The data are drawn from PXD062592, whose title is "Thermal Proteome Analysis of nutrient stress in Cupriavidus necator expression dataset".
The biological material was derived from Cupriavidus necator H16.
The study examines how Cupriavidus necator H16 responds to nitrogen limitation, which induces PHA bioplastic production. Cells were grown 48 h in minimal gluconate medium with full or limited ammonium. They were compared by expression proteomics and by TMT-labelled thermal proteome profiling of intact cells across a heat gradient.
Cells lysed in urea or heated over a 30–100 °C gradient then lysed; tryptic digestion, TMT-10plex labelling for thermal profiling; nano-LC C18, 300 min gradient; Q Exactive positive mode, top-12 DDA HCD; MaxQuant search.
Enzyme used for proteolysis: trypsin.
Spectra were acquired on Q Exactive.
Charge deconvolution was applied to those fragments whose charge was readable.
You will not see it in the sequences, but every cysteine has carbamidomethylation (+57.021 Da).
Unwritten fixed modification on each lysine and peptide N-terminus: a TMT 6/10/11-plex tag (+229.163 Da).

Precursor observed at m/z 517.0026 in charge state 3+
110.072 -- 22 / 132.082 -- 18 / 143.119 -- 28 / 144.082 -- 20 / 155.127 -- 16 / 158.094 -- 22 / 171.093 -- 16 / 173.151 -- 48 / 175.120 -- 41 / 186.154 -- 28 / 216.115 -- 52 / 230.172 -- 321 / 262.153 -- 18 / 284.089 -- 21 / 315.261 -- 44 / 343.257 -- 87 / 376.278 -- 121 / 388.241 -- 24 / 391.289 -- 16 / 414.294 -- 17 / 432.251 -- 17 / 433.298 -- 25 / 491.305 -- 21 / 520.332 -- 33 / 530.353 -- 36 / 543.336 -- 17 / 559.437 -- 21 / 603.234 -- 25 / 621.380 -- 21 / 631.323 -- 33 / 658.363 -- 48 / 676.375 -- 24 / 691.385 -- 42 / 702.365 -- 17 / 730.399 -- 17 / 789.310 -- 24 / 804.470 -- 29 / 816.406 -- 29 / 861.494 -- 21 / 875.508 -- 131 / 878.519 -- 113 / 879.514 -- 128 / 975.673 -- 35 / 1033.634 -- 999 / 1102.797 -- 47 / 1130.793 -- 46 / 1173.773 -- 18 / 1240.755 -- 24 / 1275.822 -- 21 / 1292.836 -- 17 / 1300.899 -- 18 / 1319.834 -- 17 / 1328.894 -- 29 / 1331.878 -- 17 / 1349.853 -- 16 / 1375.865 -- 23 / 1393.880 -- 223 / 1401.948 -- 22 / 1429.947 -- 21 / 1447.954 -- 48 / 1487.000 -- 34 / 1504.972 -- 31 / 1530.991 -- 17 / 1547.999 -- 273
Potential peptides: {"KVSKPTTT": 0.50}
What each peak is:
tag ion: 230.17
y6(2+): 432.25
a1: 559.44
a4: 1102.80
b4: 1130.79
a6: 1300.90
b6: 1328.89
a7: 1401.95
b7: 1429.95